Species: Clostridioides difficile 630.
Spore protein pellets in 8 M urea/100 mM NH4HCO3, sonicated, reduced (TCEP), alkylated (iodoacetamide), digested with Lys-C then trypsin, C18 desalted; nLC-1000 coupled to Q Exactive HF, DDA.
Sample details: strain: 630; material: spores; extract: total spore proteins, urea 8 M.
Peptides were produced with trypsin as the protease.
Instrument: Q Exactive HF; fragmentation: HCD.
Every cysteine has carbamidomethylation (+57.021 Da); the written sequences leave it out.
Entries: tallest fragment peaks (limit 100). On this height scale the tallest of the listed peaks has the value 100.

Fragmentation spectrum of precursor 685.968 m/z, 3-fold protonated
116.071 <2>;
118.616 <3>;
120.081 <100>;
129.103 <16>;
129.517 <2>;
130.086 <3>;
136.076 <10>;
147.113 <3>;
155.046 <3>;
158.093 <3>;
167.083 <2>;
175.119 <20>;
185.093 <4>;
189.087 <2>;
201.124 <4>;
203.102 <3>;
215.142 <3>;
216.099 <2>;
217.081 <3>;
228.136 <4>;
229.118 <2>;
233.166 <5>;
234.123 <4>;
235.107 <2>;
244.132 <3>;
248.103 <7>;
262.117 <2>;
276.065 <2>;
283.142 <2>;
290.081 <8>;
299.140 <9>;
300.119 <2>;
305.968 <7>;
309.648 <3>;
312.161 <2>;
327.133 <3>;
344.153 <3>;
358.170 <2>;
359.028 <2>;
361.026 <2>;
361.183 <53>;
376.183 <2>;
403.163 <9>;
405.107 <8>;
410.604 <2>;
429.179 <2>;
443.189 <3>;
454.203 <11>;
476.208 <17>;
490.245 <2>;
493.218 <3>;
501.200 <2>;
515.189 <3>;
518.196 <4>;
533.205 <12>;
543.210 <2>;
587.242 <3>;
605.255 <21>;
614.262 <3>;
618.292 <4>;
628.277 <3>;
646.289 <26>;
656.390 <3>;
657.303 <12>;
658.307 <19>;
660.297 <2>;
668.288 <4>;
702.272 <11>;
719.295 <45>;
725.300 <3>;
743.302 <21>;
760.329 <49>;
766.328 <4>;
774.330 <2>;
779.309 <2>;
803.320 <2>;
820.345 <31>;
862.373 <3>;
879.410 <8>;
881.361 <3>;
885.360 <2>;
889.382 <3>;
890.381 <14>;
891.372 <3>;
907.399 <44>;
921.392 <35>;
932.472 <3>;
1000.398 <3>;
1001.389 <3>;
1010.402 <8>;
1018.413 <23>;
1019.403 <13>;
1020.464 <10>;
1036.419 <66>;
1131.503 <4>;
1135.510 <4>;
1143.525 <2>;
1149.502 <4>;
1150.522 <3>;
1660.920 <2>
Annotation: 175.119 is y1 +R, 361.183 is y3 +GE, 476.208 is y4 +D, 605.255 is y5 +E, 719.295 is y6 +N, 820.345 is y7 +T, 921.392 is y8 +T, 1036.419 is y9 +D, 1149.502 is y10 +L, 244.132 is b2 +KD, 533.205 is b4 +CE, 646.289 is b5 +I, 760.329 is b6 +N, 907.399 is b7 +F, 454.203 is b7²⁺, 1135.510 is b9 +LD, 158.093 is y1-NH3, 344.153 is y3-NH3, 587.242 is y5-H2O, 702.272 is y6-NH3, 803.320 is y7-NH3, 1018.413 is y9-H2O, 1019.403 is y9-NH3, 1131.503 is y10-H2O, 515.189 is b4-H2O, 628.277 is b5-H2O, 743.302 is b6-NH3, 889.382 is b7-H2O, 890.381 is b7-NH3, 660.297 is b11-H2O²⁺, 618.292 is a5, 879.410 is a7, 185.093 is int(TT-H2O), 189.087 is int(DT-CO), 201.124 is int(LD-CO), 203.102 is int(TT), 216.099 is int(TN), 217.081 is int(DT), 228.136 is int(IN), 229.118 is int(LD), 234.123 is int(NF-CO), 262.117 is int(NF), 276.065 is int(DC), 290.081 is int(CE), 403.163 is int(CEI), 405.107 is int(DCE), 518.196 is int(DCEI), 120.081 is immonium F
Peptide matches:
  KDCEINFLDTTNEDGER (99%)
Mods: only the fixed ones
Formula: C83H130N24O35S
Cleavages seen: 13 of 16
From protein: Uridine kinase (CD630_05570, Q189A1)
Location: 59-75
Protein's organism: Clostridioides difficile